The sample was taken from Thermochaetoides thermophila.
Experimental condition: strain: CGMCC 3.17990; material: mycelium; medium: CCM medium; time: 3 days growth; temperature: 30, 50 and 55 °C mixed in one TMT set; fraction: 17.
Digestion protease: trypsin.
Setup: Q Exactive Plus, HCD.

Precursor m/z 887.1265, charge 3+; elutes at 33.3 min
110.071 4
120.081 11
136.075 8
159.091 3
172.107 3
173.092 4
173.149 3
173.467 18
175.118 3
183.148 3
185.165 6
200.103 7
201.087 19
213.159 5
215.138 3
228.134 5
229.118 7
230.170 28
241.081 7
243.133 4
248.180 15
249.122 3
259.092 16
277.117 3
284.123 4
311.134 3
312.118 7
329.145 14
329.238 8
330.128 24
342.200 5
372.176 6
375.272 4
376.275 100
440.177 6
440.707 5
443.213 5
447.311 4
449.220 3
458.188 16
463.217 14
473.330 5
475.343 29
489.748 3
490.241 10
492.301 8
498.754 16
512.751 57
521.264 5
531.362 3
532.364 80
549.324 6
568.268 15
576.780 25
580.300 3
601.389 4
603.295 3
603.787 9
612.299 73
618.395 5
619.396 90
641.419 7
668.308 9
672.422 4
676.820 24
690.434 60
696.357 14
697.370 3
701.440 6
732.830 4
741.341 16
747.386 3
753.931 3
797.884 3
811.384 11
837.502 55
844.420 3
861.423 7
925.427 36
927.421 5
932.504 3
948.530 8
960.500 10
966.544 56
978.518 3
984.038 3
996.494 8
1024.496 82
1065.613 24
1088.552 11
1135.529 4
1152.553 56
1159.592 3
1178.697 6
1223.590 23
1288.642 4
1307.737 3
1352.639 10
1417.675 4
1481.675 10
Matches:
1. [+229.1629]-VYGM[+15.9949]N[+0.9840]NVQAEELVEFASGVK[+229.1629] | 95%
Monoisotopic mass: 2658.3617 Da; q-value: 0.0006; Source protein: ATP synthase subunit alpha (CTHT_0073120, G0SHR7); Position in protein: 82-101; Taxon: Chaetomium thermophilum; Order taken from the database: none
Ion assignments: y1 = 376.275; y4 = 619.396; b7 = 1024.496; y3 = 532.364; y5 = 690.434; y7 = 966.544; b8 = 1152.553; y6 = 837.502; b6 = 925.427; y2 = 475.343; cleaved tag = 230.170; AEE internal = 330.128; y8 = 1065.613; b9 = 1223.590; AE internal = 201.087; QAEE internal = 458.188; EE internal = 259.092; b4 = 696.357; N[+0.9840]NV internal = 329.145; b8-CH4SO = 1088.552; Imm-F = 120.081; b5 = 811.384; b11 = 1481.675; b10 = 1352.639; b7-CH4SO = 960.500; b1 = 329.238; a7 = 996.494; Imm-Y = 136.075; b2 = 492.301; y7-H2O = 948.530; EE-H2O internal = 241.081; VE internal = 229.118; AEE-H2O internal = 312.118; b6-CH4SO = 861.423; QA internal = 200.103; y9 = 1178.697; EEL internal = 372.176; b3 = 549.324; LV-CO internal = 185.165; VQ internal = 228.134; ELV internal = 342.200; AEEL internal = 443.213; LV internal = 213.159; y4-H2O = 601.389; AE-CO internal = 173.092; y5-H2O = 672.422; b11-CH4SO = 1417.675; b10-CH4SO = 1288.642; EL internal = 243.133; b8-NH3 = 1135.529; b5-CH4SO = 747.386; EF-CO internal = 249.122; y10 = 1307.737; b9-CH4SO = 1159.592; EF internal = 277.117; EL-CO internal = 215.138; QA-CO internal = 172.107